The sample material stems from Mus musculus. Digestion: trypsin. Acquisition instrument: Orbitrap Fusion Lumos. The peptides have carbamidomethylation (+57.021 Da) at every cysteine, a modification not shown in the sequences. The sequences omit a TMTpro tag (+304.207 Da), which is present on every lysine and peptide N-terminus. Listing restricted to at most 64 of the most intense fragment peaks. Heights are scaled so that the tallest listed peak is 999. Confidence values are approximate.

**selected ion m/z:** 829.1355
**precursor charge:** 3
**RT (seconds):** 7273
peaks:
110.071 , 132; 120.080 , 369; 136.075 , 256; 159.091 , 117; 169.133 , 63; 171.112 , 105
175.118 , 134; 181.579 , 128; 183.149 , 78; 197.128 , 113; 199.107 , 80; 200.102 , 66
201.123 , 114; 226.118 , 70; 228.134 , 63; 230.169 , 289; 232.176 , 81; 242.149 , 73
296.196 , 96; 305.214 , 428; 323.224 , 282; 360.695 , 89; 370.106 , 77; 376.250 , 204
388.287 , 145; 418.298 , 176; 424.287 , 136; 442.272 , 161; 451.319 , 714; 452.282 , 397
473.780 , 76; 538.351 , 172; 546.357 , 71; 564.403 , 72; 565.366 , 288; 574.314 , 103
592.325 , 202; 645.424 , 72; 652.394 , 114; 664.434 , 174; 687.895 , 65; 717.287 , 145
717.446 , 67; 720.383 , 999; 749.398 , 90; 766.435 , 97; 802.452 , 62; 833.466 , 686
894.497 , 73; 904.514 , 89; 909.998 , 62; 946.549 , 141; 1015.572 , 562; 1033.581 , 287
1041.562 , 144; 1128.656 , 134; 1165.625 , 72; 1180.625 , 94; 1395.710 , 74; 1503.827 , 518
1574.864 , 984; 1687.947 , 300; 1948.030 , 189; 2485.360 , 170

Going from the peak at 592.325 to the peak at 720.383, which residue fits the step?
Peak-to-peak difference 128.058; matches glutamine (Q), residue mass 128.059.

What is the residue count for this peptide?
17 amino acid residues.

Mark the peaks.
451.319 = y1 +K; 538.351 = y2 +S; 652.394 = y3 +N; 766.435 = y4 +N; 894.497 = y5 +Q; 1041.562 = y6 +F; 376.250 = b1 +A; 592.325 = b3 +SE; 720.383 = b4 +Q; 833.466 = b5 +I; 946.549 = b6 +L; 1033.581 = b7 +S; 1948.030 = b15; 574.314 = b3-H2O; 1015.572 = b7-H2O; 1128.656 = b8-H2O; 1574.864 = b12-NH3; 171.112 = int VA; 200.102 = int AQ; 201.123 = int LS; 242.149 = int QI; 120.080 = immonium F; 305.214 = intact tag

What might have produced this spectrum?
1. ASEQILSLVAQFQNNSK	confident, 99%

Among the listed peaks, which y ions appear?
y1, y2, y3, y4, y5 and y6.

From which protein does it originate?
Malonyl-CoA decarboxylase, mitochondrial (Mlycd, Q99J39), residues 475 to 491.